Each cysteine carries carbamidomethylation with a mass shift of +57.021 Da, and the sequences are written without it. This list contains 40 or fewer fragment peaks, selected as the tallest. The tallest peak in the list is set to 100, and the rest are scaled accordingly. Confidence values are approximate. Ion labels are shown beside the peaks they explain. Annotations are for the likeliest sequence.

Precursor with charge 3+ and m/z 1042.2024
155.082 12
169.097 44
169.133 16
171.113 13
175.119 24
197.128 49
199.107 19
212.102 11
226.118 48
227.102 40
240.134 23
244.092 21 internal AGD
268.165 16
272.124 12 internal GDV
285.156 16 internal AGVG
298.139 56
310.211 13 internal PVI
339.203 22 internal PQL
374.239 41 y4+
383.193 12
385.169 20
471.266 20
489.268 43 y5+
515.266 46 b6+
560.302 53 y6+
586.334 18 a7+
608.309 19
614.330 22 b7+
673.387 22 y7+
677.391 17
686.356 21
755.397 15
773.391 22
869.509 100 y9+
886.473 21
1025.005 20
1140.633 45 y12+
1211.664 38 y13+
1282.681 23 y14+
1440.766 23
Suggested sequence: MVAGVGVPQLTAIMDCAQAAGDVPVIADGGIK, 0.90
Precursor error: +2.8 ppm | Bonds covered: 10 of 31 | From protein: Inosine-5'-monophosphate dehydrogenase (guaB, Q5LRT5) | Location: 306-337 | Measured neutral mass: 3123.585 Da

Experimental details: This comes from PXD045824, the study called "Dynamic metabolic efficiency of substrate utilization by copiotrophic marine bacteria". Species listed for the study: Alteromonas macleodii and Ruegeria pomeroyi DSS-3. Sample conditions: strain: DSS-3; material: cells; medium: acetate. Enzymatic digestion was performed using trypsin. Instrument of acquisition: Orbitrap Fusion.